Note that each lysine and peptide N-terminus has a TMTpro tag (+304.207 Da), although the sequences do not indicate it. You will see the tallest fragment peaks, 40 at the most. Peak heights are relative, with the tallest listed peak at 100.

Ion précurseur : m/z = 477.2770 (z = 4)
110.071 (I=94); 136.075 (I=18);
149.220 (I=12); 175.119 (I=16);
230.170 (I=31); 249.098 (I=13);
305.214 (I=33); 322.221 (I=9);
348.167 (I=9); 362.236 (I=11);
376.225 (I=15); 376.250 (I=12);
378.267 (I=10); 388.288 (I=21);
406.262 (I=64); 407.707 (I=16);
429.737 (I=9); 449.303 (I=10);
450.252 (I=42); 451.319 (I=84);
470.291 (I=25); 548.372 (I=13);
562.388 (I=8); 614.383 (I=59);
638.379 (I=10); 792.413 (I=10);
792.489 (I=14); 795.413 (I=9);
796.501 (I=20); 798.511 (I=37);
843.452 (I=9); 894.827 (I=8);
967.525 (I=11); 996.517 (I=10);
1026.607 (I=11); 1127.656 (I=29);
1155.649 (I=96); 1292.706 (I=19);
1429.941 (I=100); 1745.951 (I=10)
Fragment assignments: 451.319: y1; 614.383: y2; 376.225: y3++; 967.525: y5; 470.291: b3++; 1026.607: b4; 1155.649: b5; 1292.706: b6; 1127.656: a5; 110.071: H immonium; 136.075: Y immonium; 305.214: whole tag
Peptide call: SKDSEHYK [98%]
Modifications: only the fixed ones; Chemical formula: C66[13C]21H139N15[15N]6O25; Error: +0.6 ppm; Share of listed intensity explained: 48%; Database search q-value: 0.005; From protein: Calsequestrin-1 (Casq1, O09165); Location: 188-195; Observed mass: 1905.079 Da; Stretches of unproven order: S1-D3

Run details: The sample comes from Mus musculus. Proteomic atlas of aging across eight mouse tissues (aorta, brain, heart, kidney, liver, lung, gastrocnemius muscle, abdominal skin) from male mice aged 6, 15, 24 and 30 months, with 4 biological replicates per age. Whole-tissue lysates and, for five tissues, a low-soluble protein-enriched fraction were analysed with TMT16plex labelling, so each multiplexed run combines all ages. Sample details: strain: C57BL/6J; genotype: wild type; mixed in run: ages 6, 15, 24 and 30 months. Enzymatic digestion was performed using trypsin. MS instrument: Orbitrap Fusion Lumos.